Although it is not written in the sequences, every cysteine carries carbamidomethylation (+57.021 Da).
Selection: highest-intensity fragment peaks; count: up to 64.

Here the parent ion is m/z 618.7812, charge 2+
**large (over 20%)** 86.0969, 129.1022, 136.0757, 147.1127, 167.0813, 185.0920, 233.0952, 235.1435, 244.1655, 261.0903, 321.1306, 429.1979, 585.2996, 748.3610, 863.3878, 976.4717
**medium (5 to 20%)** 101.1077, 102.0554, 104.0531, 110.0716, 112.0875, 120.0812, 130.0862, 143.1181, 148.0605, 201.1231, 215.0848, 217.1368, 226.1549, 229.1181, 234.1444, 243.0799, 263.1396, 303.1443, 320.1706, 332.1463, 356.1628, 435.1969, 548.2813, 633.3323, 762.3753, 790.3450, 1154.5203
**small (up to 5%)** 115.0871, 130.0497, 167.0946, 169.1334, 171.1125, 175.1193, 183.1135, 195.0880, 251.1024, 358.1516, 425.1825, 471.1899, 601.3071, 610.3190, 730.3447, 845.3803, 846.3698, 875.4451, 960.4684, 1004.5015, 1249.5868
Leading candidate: EMLDYRPPSE (prob. 0.99)
Precursor mass error: -1.1 ppm | Explained intensity: 65% | Bonds covered: 7 of 9
Peaks accounted for: y1 (148.0605) | y3 (332.1463) | y4 (429.1979) | y5 (585.2996) | y6 (748.3610) | y7 (863.3878) | y8 (976.4717) | b2 (261.0903) | y1-H2O (130.0497) | y6-H2O (730.3447) | y7-H2O (845.3803) | y7-NH3 (846.3698) | b2-H2O (243.0799) | b3-H2O (356.1628) | b4-H2O (471.1899) | a1 (102.0554) | a2 (233.0952) | internal PS-H2O (167.0813) | internal PS (185.0920) | internal LD-CO (201.1231) | internal LD (229.1181) | internal YR (320.1706) | internal DYR (435.1969) | internal LDYR (548.2813) | immonium L/I (86.0969) | immonium M (104.0531) | immonium R-NH3 (112.0875) | immonium Y (136.0757)

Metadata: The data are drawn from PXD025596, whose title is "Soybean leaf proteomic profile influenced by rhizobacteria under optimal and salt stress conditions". Sample from Glycine max. Peptides were generated by digestion with trypsin. Run on Q Exactive HF.